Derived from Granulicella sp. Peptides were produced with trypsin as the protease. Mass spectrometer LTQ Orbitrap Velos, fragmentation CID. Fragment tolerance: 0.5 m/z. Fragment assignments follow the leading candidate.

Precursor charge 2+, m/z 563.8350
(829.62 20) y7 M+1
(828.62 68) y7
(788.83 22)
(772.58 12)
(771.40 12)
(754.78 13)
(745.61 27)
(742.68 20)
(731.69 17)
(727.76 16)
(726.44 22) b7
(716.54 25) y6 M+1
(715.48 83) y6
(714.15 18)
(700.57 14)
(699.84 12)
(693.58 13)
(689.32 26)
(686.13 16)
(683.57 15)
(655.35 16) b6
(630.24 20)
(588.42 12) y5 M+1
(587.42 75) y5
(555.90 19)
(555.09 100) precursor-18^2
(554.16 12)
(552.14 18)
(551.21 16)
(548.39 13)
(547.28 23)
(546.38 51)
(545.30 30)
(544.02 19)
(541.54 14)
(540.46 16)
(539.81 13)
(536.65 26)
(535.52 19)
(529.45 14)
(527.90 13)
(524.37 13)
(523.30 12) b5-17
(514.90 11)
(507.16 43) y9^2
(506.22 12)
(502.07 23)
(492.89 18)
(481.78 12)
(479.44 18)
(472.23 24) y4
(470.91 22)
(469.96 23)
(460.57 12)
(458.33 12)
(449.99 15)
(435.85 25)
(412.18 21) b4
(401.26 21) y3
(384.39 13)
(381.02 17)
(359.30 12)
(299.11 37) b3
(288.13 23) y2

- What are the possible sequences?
  LGQLQDALLR
How sure: secure, 99%

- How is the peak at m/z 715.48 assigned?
  Identity of m/z 715.48: y6 - the last 6 residues (QDALLR), charge 1+.